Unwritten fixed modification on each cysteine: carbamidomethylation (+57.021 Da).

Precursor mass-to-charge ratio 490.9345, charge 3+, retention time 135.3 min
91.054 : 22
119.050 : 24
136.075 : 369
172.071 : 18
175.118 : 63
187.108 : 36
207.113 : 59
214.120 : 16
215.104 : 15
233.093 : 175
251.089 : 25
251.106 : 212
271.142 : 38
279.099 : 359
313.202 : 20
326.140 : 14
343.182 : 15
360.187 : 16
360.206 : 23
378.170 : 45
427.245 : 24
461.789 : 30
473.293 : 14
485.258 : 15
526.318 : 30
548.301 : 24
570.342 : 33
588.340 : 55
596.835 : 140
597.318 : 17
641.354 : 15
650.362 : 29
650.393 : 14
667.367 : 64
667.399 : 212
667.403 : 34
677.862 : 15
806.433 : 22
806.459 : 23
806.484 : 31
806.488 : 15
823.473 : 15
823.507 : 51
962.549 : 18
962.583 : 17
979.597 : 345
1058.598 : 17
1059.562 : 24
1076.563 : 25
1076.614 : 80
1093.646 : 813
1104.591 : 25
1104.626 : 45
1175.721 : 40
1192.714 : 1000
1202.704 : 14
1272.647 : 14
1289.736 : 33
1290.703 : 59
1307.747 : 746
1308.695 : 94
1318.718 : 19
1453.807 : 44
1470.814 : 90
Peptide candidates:
1. YDVNGVRPPIGQR, near certain, 99%
Error: +5.3 ppm; Explained intensity: 83%; Bond coverage: 11 of 12; Order taken from the database: G11-Q12
Explained peaks:
1192.714 → y11
1093.646 → y10
1307.747 → y12
136.075 → imm(Y)
279.099 → b2
979.597 → y9
251.106 → a2
667.399 → y6
596.835 → y11^2
1470.814 → precursor
1076.614 → y10-NH3
175.118 → y1
1290.703 → y12-NH3
588.340 → y11-NH3^2
378.170 → b3
1175.721 → y11-NH3
271.142 → internal VNG
187.108 → internal DV-CO
570.342 → y5
1289.736 → y12-H2O
461.789 → y8^2
650.362 → y6-NH3
427.245 → internal NGVR
806.459 → y7-NH3
360.206 → y3
313.202 → internal GVR
962.549 → y9-NH3
172.071 → internal NG
214.120 → internal VN
823.473 → y7
343.182 → y3-NH3
485.258 → precursor-NH3^3
215.104 → internal DV
473.293 → y4

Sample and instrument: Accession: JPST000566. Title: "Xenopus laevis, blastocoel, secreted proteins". Source species: Xenopus laevis. The proteins underwent trypsin digestion.